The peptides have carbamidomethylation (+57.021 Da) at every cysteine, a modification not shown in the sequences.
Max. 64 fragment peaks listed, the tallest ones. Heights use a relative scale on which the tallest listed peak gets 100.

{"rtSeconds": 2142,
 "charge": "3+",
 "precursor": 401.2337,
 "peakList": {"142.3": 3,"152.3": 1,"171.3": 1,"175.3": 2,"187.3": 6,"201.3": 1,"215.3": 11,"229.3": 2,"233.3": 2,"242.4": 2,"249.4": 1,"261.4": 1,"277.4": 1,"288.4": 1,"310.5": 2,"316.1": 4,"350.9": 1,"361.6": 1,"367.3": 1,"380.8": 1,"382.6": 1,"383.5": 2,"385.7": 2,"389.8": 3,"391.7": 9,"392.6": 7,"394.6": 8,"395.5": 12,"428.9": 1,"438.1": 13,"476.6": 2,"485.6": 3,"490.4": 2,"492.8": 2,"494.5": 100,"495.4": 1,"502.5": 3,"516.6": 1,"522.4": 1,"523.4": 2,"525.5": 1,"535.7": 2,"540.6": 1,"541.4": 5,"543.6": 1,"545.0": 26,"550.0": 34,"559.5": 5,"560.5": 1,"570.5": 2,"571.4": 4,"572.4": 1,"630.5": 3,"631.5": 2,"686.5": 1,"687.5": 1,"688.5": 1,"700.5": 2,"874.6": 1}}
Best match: LTISSPLEAHK(+6.02)
Match confidence: confident, 99%
Modified residues: a heavy SILAC label on K11
Monoisotopic mass: 1200.6810 Da
Error: -1.4 ppm
Share of listed intensity explained: 59%
Bond coverage: 6 of 10
Protein: Splicing factor 3B subunit 3 (SF3B3, Q15393)
Location: 152-162
Marked peaks: [(187.3, "a2"), (215.3, "b2"), (394.6, "y7^2+"), (395.5, "prec-18^3+"), (438.1, "y8^2+"), (485.6, "y9-18^2+"), (490.4, "y4"), (494.5, "y9^2+"), (502.5, "b5"), (545.0, "y10^2+"), (700.5, "y6")]

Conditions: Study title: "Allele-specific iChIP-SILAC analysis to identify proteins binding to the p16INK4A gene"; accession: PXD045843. Species sampled: Homo sapiens. Sample conditions: strain: HCT116; material: cells; treatment: anti-FLAG immunoprecipitation (iChIP of p16INK4A locus). The protein sample was treated with trypsin for digestion. The mass spectrometer used was LTQ Orbitrap Velos, with CID as the fragmentation method. The fragment scans are low resolution (about ±0.5 m/z).